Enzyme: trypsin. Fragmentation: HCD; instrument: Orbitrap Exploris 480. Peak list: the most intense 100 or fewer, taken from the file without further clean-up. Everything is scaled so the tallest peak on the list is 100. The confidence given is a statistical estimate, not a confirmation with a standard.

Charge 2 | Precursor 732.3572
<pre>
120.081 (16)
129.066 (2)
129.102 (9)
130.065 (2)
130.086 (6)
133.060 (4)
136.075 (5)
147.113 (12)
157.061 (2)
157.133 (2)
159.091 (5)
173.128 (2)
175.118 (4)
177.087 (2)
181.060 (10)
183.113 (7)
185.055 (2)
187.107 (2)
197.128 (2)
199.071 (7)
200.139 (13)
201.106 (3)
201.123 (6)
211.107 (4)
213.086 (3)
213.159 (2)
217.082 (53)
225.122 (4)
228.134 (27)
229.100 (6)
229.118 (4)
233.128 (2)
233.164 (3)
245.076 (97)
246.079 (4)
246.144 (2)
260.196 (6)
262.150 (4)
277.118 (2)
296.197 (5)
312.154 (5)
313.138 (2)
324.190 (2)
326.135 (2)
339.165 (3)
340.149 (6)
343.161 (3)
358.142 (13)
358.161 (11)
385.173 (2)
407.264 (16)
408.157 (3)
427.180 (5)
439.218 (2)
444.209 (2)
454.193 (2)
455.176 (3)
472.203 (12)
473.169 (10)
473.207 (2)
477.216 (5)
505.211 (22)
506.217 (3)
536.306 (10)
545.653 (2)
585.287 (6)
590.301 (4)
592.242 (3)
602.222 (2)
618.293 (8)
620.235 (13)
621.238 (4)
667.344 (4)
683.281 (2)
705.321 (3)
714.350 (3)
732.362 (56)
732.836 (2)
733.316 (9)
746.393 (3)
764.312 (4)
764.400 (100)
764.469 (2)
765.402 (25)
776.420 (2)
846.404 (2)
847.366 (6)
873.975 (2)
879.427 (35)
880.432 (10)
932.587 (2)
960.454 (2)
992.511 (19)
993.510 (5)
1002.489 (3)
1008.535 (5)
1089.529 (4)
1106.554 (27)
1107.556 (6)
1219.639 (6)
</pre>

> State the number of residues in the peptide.
Residue count: 12.

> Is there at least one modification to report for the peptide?
No modifications to list.

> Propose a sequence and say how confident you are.
DELNIDPMEFIK, probability 99%

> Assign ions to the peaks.
147.113 [y1], 260.196 [y2], 407.264 [y3], 536.306 [y4], 667.344 [y5], 764.400 [y6], 879.427 [y7], 992.511 [y8], 1106.554 [y9], 1219.639 [y10], 245.076 [b2], 358.161 [b3], 472.203 [b4], 585.287 [b5], 129.102 [y1-H2O], 130.086 [y1-NH3], 746.393 [y6-H2O], 1089.529 [y9-NH3], 340.149 [b3-H2O], 454.193 [b4-H2O], 455.176 [b4-NH3], 683.281 [b6-NH3], 217.082 [a2], 444.209 [a4], 732.362 [prec²⁺], 200.139 [internal LN-CO], 201.106 [internal PM-CO], 201.123 [internal ID-CO], 213.086 [internal DP], 228.134 [internal LN], 229.100 [internal PM], 229.118 [internal ID], 277.118 [internal EF], 343.161 [internal NID], 358.142 [internal PME], 408.157 [internal MEF], 473.169 [internal DPME], 505.211 [internal PMEF], 618.293 [internal PMEFI], 120.081 [imm(F)], 246.079 [b2+i], 473.207 [b4+i], 506.217 [internal PMEF+i], 765.402 [y6+i], 880.432 [y7+i], 993.510 [y8+i], 1107.556 [y9+i]

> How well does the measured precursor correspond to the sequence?
By calculation the m/z is 732.3580, which means an error of -1.0 ppm.

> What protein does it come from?
Uncharacterized protein (AXG93_1054s1230, A0A176WMH4), residues 160 to 171 (shared; other genes: 1).

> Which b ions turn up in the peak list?
b2, b3, b4 and b5.